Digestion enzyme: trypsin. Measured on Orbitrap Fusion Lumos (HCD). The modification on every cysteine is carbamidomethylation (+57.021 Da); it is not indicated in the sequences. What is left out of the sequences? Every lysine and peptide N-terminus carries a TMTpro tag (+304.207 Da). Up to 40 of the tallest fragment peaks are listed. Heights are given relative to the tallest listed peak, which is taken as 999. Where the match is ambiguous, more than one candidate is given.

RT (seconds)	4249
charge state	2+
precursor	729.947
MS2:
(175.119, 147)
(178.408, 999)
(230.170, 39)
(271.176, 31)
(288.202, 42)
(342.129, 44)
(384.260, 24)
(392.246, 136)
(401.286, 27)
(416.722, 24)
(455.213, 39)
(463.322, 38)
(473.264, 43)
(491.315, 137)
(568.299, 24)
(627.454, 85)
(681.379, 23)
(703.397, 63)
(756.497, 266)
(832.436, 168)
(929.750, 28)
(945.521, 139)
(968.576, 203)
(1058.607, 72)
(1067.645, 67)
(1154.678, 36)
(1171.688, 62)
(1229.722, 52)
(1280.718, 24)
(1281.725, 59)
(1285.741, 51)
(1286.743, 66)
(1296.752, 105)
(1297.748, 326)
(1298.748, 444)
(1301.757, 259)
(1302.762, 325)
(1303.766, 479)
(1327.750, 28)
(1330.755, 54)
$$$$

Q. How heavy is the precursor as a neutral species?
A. (m/z − 1.00728) × 2 = 1457.879 Da.

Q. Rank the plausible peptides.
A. SVPDEIILLR
Certainty: very strong

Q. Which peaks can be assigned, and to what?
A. 756.497 is y6 | 968.576 is y8 | 832.436 is b5 | 175.119 is y1 | 945.521 is b6 | 491.315 is b2 | 392.246 is b1 | 627.454 is y5 | 1058.607 is b7 | 1067.645 is y9 | 703.397 is b4 | 1171.688 is b8 | 342.129 is int PDE | 288.202 is y2 | 455.213 is int PDEI | 463.322 is a2 | 271.176 is y2-NH3 | 401.286 is y3 | 384.260 is y3-NH3 | 568.299 is int PDEII | 681.379 is int PDEIIL